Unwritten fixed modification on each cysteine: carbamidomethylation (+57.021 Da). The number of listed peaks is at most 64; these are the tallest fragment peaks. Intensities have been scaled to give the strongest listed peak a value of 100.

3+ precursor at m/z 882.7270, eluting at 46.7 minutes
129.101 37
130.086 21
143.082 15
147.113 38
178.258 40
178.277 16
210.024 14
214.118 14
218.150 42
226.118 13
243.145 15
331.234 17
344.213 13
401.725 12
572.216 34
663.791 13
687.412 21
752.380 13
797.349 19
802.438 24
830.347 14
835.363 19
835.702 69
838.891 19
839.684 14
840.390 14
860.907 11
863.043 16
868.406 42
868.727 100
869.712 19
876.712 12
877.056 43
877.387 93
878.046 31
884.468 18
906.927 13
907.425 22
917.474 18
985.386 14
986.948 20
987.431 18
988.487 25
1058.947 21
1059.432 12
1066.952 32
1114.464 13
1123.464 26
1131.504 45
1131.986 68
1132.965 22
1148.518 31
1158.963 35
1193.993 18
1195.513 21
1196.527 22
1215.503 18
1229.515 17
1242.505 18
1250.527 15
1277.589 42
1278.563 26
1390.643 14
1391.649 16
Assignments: 147.113 [y1+], 218.150 [y2+], 331.234 [y3+], 687.412 [y6+], 344.213 [y6++], 802.438 [y7+], 401.725 [y7++], 917.474 [y8+], 988.487 [y9+], 1148.518 [y10+], 1277.589 [y11+], 1390.643 [y12+], 752.380 [y13++], 906.927 [y16++], 986.948 [y17++], 1066.952 [y18++], 1131.504 [y19++], 1195.513 [y20++], 143.082 [b1+], 572.216 [b9++], 1250.527 [b21++], 129.101 [y1-H2O+], 130.086 [y1-NH3+], 876.712 [prec-H2O+++], 877.056 [prec-NH3+++], 877.387 [prec-NH3+++ isotope], 907.425 [y16++ isotope], 1391.649 [y12+ isotope]
Call: (+43.01)-VNKECCHGDLLECADDRAELAK [low]; alternatively VNK(+43.01)ECCHGDLLECADDRAELAK [very low]
The doubt is over which residue is modified.
Measured neutral mass: 2645.159 Da

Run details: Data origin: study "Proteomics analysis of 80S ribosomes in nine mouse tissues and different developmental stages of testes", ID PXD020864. The biological material was derived from Mus musculus. Peptides were generated by digestion with trypsin. The instrument was Orbitrap Fusion Lumos, and the fragmentation method was HCD.